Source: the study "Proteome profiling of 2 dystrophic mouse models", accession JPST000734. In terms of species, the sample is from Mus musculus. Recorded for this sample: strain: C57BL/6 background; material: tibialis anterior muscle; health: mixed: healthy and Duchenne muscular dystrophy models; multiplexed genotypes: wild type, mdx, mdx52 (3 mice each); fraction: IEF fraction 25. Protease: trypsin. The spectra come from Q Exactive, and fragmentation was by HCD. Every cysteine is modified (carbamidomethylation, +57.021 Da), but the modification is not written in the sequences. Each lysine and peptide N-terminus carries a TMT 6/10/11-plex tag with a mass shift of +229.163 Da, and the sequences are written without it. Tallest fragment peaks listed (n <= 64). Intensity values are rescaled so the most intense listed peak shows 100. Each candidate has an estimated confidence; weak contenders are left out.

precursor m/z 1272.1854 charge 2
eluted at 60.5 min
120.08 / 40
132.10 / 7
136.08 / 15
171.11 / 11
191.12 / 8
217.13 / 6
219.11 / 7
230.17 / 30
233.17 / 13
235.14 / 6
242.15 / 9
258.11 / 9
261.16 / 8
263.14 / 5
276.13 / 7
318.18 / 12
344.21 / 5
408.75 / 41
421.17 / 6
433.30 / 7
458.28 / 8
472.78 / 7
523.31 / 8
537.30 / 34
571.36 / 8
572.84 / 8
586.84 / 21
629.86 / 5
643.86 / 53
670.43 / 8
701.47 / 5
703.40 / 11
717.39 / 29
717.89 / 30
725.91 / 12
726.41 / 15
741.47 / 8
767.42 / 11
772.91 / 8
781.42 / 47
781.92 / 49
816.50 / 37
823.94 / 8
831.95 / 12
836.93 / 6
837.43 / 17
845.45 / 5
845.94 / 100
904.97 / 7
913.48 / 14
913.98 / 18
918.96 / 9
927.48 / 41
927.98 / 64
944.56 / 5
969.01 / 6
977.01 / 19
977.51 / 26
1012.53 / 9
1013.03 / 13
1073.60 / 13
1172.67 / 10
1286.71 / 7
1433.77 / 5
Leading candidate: NKDQEVNFQEYVAFLGAL
Certainty: 0.99
Modified residues: only the fixed ones
Calculated mass: 2542.3473 Da
Share of listed intensity explained: 56%
Backbone bonds with an ion: 14 of 17
Neutral mass: 2542.356 Da
Peak identities:
845.94  b10++
927.98  b11++ isotope
781.92  b9++ isotope
781.42  b9++
927.48  b11++
120.08  imm. F
816.50  b3
230.17  intact tag
977.51  b12++ isotope
977.01  b12++
837.43  b10-NH3++
136.08  imm. Y
1013.03  b13++ isotope
1073.60  b5
318.18  internal-VAF
1172.67  b6
1012.53  b13++
242.15  y3-H2O
918.96  b11-NH3++
772.91  b9-NH3++
1286.71  b7
132.10  y1
421.17  internal-QEY
836.93  b10-H2O++
944.56  b4
701.47  b2
1433.77  b8
344.21  b1